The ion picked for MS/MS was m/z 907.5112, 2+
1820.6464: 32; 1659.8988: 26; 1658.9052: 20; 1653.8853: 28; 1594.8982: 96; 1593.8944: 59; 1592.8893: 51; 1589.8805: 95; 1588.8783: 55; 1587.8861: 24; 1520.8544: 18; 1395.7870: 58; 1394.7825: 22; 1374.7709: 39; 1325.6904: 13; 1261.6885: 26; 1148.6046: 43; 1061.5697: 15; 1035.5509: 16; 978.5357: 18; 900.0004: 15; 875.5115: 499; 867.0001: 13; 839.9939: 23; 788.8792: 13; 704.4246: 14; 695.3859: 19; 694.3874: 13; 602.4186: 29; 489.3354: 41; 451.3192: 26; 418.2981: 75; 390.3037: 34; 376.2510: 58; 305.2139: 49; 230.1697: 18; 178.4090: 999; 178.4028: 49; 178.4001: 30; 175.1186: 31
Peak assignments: y1 175.1186, cleaved tag 305.2139, b1 376.2510, b2 489.3354, b3 602.4186, y6 694.3874, p-CH4SO++ 875.5115, y9 978.5357, y10-CH4SO 1061.5697, y11-CH4SO 1148.6046, y12-CH4SO 1261.6885, y12 1325.6904, y13-CH4SO 1374.7709
Ranking: {"(+304.21)-AILSM(+15.99)NGLSYGVIR": 0.90}
Calculated monoisotopic mass: 1813.0092 Da
Mass error: -0.8 ppm
Intensity explained: 31%
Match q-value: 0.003
Protein match: Disco-interacting protein 2 homolog B (DIP2B, Q9P265)
Order not shown by the fragments: S4-M5, N6-L8, S9-I13

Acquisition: Derived from Homo sapiens. Sample details: strain: HCT116; material: cell lysate; extract: soluble fraction after 48-58 °C heat gradient; multiplexed treatments: water control, O-acetyl-ADP-ribose, ADP-ribose, nicotinamide, NAD, AMP (1 mM each). Proteins were proteolysed with trypsin. Fragmentation: HCD; instrument: Orbitrap Fusion Lumos.